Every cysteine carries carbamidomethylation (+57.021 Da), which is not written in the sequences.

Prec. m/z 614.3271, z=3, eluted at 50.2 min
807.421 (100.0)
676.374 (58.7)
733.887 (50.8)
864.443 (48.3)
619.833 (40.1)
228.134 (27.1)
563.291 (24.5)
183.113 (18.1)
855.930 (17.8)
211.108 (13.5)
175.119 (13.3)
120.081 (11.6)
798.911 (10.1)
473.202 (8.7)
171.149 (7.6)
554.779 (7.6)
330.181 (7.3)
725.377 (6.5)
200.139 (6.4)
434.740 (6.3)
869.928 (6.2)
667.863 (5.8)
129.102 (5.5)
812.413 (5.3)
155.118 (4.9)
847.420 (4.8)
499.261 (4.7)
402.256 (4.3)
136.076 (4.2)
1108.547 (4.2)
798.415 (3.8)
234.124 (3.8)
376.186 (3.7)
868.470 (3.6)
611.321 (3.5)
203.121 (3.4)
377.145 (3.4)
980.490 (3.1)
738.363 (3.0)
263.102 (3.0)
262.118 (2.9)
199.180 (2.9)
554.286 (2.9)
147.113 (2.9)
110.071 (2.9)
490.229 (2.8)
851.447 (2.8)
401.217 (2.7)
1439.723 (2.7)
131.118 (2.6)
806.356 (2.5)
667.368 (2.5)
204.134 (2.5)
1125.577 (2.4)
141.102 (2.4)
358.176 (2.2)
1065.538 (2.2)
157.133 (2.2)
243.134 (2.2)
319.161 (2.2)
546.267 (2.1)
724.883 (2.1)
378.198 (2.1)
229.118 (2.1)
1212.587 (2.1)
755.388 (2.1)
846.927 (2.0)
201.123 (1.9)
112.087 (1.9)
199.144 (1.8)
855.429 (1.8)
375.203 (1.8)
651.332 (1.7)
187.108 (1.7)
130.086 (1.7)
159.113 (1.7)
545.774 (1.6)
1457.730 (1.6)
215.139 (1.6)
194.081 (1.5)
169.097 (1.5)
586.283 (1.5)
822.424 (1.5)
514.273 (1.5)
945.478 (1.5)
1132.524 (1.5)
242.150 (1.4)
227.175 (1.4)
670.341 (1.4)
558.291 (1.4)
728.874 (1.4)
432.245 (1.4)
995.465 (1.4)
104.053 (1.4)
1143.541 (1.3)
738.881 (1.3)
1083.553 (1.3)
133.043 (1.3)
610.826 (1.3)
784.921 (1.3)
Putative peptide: LNFDLIQELSHEARR
Match confidence: very high
Close rivals: none found
Modified residues: none; Monoisotopic mass: 1839.9591 Da; Precursor mass error: +0.2 ppm; Bonds covered: 11 of 14; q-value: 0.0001; Species: Homo sapiens; Order not shown by the fragments: S10-E12, A13-R14
Identified fragments: 175.119 y1 | 402.256 y3 | 755.388 y6 | 378.198 y6²⁺ | 868.470 y7 | 434.740 y7²⁺ | 499.261 y8²⁺ | 1125.577 y9 | 563.291 y9²⁺ | 619.833 y10²⁺ | 676.374 y11²⁺ | 733.887 y12²⁺ | 807.421 y13²⁺ | 864.443 y14²⁺ | 228.134 b2 | 375.203 b3 | 490.229 b4 | 1439.723 b12 | 514.273 y4-NH3 | 651.332 y5-NH3 | 738.363 y6-NH3 | 851.447 y7-NH3 | 980.490 y8-NH3 | 1108.547 y9-NH3 | 554.286 y9-H2O²⁺ | 554.779 y9-NH3²⁺ | 610.826 y10-H2O²⁺ | 611.321 y10-NH3²⁺ | 667.368 y11-H2O²⁺ | 667.863 y11-NH3²⁺ | 724.883 y12-H2O²⁺ | 725.377 y12-NH3²⁺ | 798.415 y13-H2O²⁺ | 798.911 y13-NH3²⁺ | 855.930 y14-NH3²⁺ | 211.108 b2-NH3 | 358.176 b3-NH3 | 473.202 b4-NH3 | 586.283 b5-NH3 | 200.139 a2 | 183.113 int LS-H2O | 199.180 int LI-CO | 201.123 int LS | 215.139 int EL-CO | 227.175 int LI | 229.118 int DL | 234.124 int NF-CO | 242.150 int IQ | 243.134 int EL | 262.118 int NF | 263.102 int FD | 376.186 int FDL | 377.145 int NFD | 110.071 H immonium | 112.087 R-NH3 immonium | 120.081 F immonium

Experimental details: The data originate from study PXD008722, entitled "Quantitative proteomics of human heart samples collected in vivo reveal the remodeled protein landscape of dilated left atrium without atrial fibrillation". Taxon: Homo sapiens. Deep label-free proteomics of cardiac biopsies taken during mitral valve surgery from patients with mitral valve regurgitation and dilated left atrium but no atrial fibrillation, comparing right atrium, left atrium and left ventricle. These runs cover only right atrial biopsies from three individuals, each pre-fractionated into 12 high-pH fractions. Digestion was done with trypsin. Instrument and fragmentation method: Q Exactive, HCD.